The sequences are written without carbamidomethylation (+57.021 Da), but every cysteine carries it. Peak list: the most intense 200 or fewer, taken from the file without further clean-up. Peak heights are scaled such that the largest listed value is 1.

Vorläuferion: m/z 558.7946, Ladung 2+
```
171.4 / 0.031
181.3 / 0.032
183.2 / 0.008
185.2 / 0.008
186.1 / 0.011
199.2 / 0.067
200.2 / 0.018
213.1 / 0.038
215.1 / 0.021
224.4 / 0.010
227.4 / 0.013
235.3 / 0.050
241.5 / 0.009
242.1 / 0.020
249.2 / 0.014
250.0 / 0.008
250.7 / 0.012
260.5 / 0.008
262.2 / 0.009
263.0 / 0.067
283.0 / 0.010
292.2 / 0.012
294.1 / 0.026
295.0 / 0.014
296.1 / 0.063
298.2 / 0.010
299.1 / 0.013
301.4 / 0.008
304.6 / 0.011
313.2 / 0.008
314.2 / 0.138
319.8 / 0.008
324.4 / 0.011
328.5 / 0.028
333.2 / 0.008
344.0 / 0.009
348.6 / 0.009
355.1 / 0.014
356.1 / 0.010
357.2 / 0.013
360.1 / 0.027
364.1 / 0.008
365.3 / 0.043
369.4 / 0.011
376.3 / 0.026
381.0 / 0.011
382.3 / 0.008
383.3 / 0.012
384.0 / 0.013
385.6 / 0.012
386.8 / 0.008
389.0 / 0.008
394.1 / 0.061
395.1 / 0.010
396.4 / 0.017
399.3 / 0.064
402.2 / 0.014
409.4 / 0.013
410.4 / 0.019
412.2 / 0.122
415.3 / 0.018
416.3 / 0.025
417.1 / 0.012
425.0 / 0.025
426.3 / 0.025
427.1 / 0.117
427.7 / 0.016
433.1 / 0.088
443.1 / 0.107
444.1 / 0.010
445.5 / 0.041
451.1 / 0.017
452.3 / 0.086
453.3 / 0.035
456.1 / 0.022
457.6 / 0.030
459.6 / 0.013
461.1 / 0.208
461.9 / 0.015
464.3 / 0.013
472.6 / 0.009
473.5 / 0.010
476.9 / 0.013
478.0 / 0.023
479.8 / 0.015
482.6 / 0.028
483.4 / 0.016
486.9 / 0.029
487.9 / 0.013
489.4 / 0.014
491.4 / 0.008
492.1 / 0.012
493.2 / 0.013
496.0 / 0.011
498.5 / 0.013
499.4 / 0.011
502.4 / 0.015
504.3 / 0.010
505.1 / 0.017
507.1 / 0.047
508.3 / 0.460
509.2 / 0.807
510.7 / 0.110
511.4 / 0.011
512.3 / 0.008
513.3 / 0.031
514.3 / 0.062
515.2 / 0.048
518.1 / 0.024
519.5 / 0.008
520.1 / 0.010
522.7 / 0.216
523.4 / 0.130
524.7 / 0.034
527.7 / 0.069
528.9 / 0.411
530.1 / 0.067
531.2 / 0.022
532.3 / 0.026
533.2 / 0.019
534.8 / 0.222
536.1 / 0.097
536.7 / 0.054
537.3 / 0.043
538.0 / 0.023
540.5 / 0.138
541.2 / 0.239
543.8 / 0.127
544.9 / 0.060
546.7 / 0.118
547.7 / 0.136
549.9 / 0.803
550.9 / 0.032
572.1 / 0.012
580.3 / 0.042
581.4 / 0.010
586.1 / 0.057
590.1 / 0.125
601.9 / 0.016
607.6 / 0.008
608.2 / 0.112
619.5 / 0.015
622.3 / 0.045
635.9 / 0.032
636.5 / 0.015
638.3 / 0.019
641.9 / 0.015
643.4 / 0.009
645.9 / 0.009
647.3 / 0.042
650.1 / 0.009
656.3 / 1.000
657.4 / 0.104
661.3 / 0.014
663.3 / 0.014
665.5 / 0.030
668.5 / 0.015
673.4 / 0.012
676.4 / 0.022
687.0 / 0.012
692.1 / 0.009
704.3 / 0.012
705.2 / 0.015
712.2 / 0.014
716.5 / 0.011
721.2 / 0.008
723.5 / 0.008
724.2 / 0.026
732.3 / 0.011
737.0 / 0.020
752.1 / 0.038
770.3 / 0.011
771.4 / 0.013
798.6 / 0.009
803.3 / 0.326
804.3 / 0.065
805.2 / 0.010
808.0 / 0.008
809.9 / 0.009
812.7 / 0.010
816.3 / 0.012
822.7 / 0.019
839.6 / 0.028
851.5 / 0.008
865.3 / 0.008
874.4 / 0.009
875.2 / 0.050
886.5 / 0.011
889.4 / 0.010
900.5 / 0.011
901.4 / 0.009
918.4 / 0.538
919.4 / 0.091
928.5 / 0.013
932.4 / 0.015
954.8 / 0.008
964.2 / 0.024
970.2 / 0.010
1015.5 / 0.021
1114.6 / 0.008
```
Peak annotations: 294.1 -> y2 +LR(+6), 365.3 -> y3 +A, 452.3 -> y4 +S, 509.2 -> y5 +G, 656.3 -> y6 +F, 803.3 -> y7 +F, 918.4 -> y8 +D, 1015.5 -> y9 +P, 508.3 -> y9(2+), 314.2 -> b3 +TPD, 461.1 -> b4 +F, 608.2 -> b5 +F, 752.1 -> b7 +GS, 296.1 -> b3-H2O, 443.1 -> b4-H2O, 590.1 -> b5-H2O, 647.3 -> b6-H2O, 433.1 -> a4, 549.9 -> precursor-H2O(2+), 444.1 -> b4-H2O M+1, 453.3 -> y4 M+1, 461.9 -> b4 M+1, 657.4 -> y6 M+1, 804.3 -> y7 M+1, 919.4 -> y8 M+1
Proposed sequence: TPDFFGSALR(+6)
Probability: 99%
Chemical formula: C45[13C]6H75N13O15
Calculated mass: 1115.5707 Da
Intensity explained: 50%
Source protein: Integrin alpha-5 (Itga5, P11688)
Precursor neutral mass: 1115.575 Da

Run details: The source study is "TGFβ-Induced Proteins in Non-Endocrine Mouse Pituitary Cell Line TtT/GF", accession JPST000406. Species sampled: Mus musculus. The sample: strain: TtT/GF; material: cultured cells; silac mix: vehicle (light) and SB431542 TGFβ receptor I inhibitor (heavy); fraction: fraction 11. Protease: trypsin. Recorded on LTQ Orbitrap. The fragment scans are low resolution (about ±0.5 m/z).